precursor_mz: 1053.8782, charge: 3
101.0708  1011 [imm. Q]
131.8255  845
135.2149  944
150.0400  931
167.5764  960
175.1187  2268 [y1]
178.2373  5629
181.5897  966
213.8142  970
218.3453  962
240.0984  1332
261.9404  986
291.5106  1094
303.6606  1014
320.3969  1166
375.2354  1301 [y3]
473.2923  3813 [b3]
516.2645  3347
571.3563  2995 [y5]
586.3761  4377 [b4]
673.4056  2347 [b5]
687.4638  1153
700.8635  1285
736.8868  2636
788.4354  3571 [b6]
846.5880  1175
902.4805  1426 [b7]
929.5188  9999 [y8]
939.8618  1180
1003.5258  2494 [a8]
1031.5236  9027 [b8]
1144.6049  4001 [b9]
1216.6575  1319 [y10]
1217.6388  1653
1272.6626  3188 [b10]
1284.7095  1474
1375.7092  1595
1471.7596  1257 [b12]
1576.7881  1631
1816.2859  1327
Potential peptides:
* (+229.16)-SGVISDNELQQALSNGTWTPFNPVTVR (0.99)
PTMs: a TMT 6/10/11-plex tag on the N-terminus
Monoisotopic mass: 3158.6199 Da
Precursor error: -2.3 ppm
Backbone bonds with an ion: 14 of 26
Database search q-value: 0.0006
From protein: EF-hand domain-containing protein (ABHD5, A0ABI7VPQ4)
Position in protein: 198-224
Species: Felis catus

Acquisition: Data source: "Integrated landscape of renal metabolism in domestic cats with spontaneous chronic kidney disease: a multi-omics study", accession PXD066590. The sample comes from Felis catus. The digest was prepared with trypsin. Instrument: Orbitrap Fusion Lumos.